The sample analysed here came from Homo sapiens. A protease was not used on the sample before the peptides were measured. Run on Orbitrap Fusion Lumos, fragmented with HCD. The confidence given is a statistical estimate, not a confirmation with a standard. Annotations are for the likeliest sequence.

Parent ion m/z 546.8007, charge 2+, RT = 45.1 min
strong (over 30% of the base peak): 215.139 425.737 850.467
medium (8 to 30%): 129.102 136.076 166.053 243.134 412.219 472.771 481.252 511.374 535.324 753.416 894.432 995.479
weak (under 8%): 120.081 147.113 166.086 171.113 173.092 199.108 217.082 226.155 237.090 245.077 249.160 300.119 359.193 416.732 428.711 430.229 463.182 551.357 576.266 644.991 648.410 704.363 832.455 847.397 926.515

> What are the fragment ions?
y1 = 147.11 | y4 = 551.36 | y6 = 753.42 | y7 = 850.47 | y7^2+ = 425.74 | b2 = 243.13 | y1-H2O = 129.10 | y7-H2O = 832.46 | y7-H2O^2+ = 416.73 | y8-H2O^2+ = 481.25 | a2 = 215.14 | internal PSD = 300.12 | internal PSDY = 463.18 | internal PSDYL = 576.27 | internal PSDYLK = 704.36 | imm(Y) = 136.08

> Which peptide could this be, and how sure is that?
LEPSDYLKK
Estimated probability: 99%
Also possible: none

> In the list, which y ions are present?
y1, y4, y6 and y7.

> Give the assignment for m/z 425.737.
The peak at m/z 425.737 is the ion y7^2+, which here means the last 7 residues (PSDYLKK), charge 2+.